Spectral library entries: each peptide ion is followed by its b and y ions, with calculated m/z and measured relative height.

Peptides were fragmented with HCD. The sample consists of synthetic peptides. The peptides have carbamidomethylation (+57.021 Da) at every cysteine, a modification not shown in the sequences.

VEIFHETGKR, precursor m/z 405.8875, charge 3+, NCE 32
175.119  25 (y1); 229.118  20 (b2)
231.145  1 (y4(2+)); 295.666  1 (y5(2+))
303.214  2 (y2); 313.668  1 (b5(2+))
342.202  1 (b3); 360.235  9 (y3)
364.196  100 (y6(2+)); 437.730  52 (y7(2+))
461.283  38 (y4); 494.272  17 (y8(2+))
558.793  19 (y9(2+)); 590.326  68 (y5)
727.385  43 (y6); 874.453  20 (y7)

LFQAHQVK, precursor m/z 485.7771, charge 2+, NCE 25
147.113  19 (y1); 246.181  8 (y2)
256.153  1 (y4(2+)); 261.160  39 (b2)
355.701  31 (y6(2+)); 363.190  1 (b6(2+))
374.240  11 (y3); 389.218  16 (b3)
412.724  1 (b7(2+)); 429.235  79 (y7(2+))
460.255  4 (b4); 511.299  28 (y4)
582.336  57 (y5); 597.314  6 (b5)
710.394  100 (y6); 725.373  8 (b6)
824.441  16 (b7); 857.463  20 (y7)

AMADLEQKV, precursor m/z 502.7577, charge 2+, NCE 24
118.086  4 (y1); 203.085  39 (b2)
246.181  7 (y2); 274.122  7 (b3)
374.240  5 (y3); 389.149  5 (b4)
401.719  2 (y7(2+)); 444.218  4 (b8(2+))
467.239  10 (y8(2+)); 616.366  10 (y5)
631.276  3 (b6); 731.393  22 (y6)
759.334  4 (b7); 802.430  100 (y7)
887.429  4 (b8); 933.471  5 (y8)

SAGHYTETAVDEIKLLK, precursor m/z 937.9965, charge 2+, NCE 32
147.113  22 (y1); 260.197  19 (y2)
353.157  100 (b4); 373.281  25 (y3)
459.701  6 (b9(2+)); 501.376  32 (y4)
509.235  3 (b10(2+)); 516.220  68 (b5)
566.749  10 (b11(2+)); 614.460  12 (y5)
617.268  26 (b6); 631.270  9 (b12(2+))
743.503  17 (y6); 746.310  22 (b7)
751.860  3 (b14(2+)); 808.402  25 (b15(2+))
830.451  15 (y14(2+)); 847.358  17 (b8)
858.529  10 (y7); 858.962  10 (y15(2+))
864.944  10 (b16(2+)); 918.395  24 (b9)
957.598  8 (y8); 1017.464  23 (b10)
1028.635  14 (y9); 1129.683  22 (y10)
1132.491  21 (b11); 1258.725  15 (y11)
1261.533  34 (b12); 1359.773  43 (y12)
1374.617  29 (b13); 1502.712  6 (b14)
1522.836  26 (y13)

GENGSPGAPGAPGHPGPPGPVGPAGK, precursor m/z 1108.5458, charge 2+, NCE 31
187.071  4 (b2); 358.136  3 (b4)
372.224  9 (y4); 429.246  26 (y5)
625.367  9 (y7); 642.292  4 (b15(2+))
661.354  7 (y15(2+)); 670.279  19 (b8)
682.388  4 (y8); 773.910  45 (y18(2+))
779.441  8 (y9); 809.428  7 (y19(2+))
876.494  29 (y10); 886.466  68 (y21(2+))
895.390  10 (b11); 929.982  3 (y22(2+))
933.515  9 (y11); 1015.514  4 (y24(2+))
1030.568  100 (y12); 1167.627  3 (y13)
1186.524  19 (b14); 1321.701  56 (y15)
1392.738  4 (y16); 1449.760  5 (y17)
1546.812  66 (y18); 1617.850  3 (y19)
1771.924  10 (y21)

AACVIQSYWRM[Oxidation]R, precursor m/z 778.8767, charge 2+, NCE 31
143.081  5 (b2); 175.119  44 (y1)
303.112  100 (b3); 402.181  66 (b4)
515.265  27 (b5); 627.824  9 (y9(2+))
643.323  10 (b6); 664.335  9 (y4)
1235.599  10 (b10)

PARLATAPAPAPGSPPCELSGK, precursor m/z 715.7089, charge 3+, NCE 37
147.113  8 (y1); 169.097  28 (b2)
204.134  7 (y2); 291.166  13 (y3)
325.198  5 (b3); 341.206  12 (b7(2+))
389.732  20 (b8(2+)); 395.692  6 (y7(2+))
404.250  9 (y4); 425.251  9 (b9(2+))
444.218  39 (y8(2+)); 473.777  11 (b10(2+))
509.319  4 (b5); 533.293  6 (y5)
564.771  26 (y11(2+)); 610.367  9 (b6)
681.404  64 (b7); 693.324  9 (y6)
778.457  8 (b8); 790.376  44 (y7)
849.494  98 (b9); 887.429  100 (y8)
946.547  4 (b10); 974.461  13 (y9)
1017.584  32 (b11); 1031.483  21 (y10)
1128.535  44 (y11); 1199.573  5 (y12)
1296.625  4 (y13)

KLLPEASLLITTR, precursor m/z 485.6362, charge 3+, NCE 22
175.119  1 (y1); 189.111  1 (y3(2+))
242.186  1 (b2); 245.653  10 (y4(2+))
276.167  7 (y2); 291.186  1 (b5(2+))
302.195  12 (y5(2+)); 326.705  2 (b6(2+))
355.270  8 (b3); 358.737  4 (y6(2+))
370.221  7 (b7(2+)); 377.214  54 (y3)
402.253  1 (y7(2+)); 426.763  8 (b8(2+))
437.771  1 (y8(2+)); 452.323  1 (b4)
483.305  14 (b9(2+)); 490.298  100 (y4)
539.847  4 (b10(2+)); 550.819  5 (y10(2+))
581.366  7 (b5); 590.371  2 (b11(2+))
603.382  60 (y5); 607.361  1 (y11(2+))
652.403  11 (b6); 716.466  7 (y6)
739.435  29 (b7); 803.499  4 (y7)
852.519  51 (b8); 874.536  1 (y8)
965.603  19 (b9); 1078.687  1 (b10)

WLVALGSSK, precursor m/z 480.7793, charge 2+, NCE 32
147.113  4 (y1); 234.145  10 (y2)
300.171  29 (b2); 321.177  11 (y3)
378.198  25 (y4); 399.239  3 (b3)
491.282  27 (y5); 562.320  47 (y6)
661.388  100 (y7); 774.472  38 (y8)

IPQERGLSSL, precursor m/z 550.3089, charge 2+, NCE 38
132.102  37 (y1); 211.144  8 (b2)
219.134  43 (y2); 306.166  5 (y3)
339.203  1 (b3); 341.188  13 (b6(2+))
397.730  1 (b7(2+)); 441.246  1 (b8(2+))
445.241  1 (y8(2+)); 468.245  1 (b4)
484.762  10 (b9(2+)); 493.767  79 (y9(2+))
624.346  2 (b5); 632.373  15 (y6)
681.368  23 (b6); 761.415  51 (y7)
794.452  3 (b7); 881.484  4 (b8)
889.474  100 (y8); 968.516  7 (b9)
986.527  93 (y9)

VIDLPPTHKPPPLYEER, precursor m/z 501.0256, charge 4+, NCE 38
175.119  17 (y1); 213.160  9 (b2)
298.637  1 (y4(2+)); 304.162  23 (y2)
328.187  8 (b3); 403.706  6 (y6(2+))
433.204  20 (y3); 452.232  22 (y7(2+))
456.242  1 (y11(3+)); 469.278  7 (b13(3+))
488.593  4 (y12(3+)); 500.759  10 (y8(2+))
520.944  7 (y13(3+)); 564.806  3 (y9(2+))
596.267  34 (y4); 633.336  1 (y10(2+))
709.352  15 (y5); 732.386  4 (y12(2+))
780.912  15 (y13(2+)); 806.404  40 (y6)
903.457  26 (y7); 1000.510  100 (y8)
1128.605  10 (y9); 1265.664  1 (y10)
1366.711  1 (y11); 1463.764  1 (y12)

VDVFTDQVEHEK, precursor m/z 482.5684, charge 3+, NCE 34
147.113  18 (y1); 207.111  1 (y3(2+))
215.103  100 (b2); 276.155  18 (y2)
314.171  13 (b3); 385.196  5 (y6(2+))
413.214  73 (y3); 442.709  11 (y7(2+))
461.239  2 (b4); 493.233  31 (y8(2+))
542.257  57 (y4); 566.767  36 (y9(2+))
616.301  2 (y10(2+)); 641.325  48 (y5)
673.815  1 (y11(2+)); 769.384  31 (y6)
884.411  73 (y7); 985.458  99 (y8)
1132.527  40 (y9)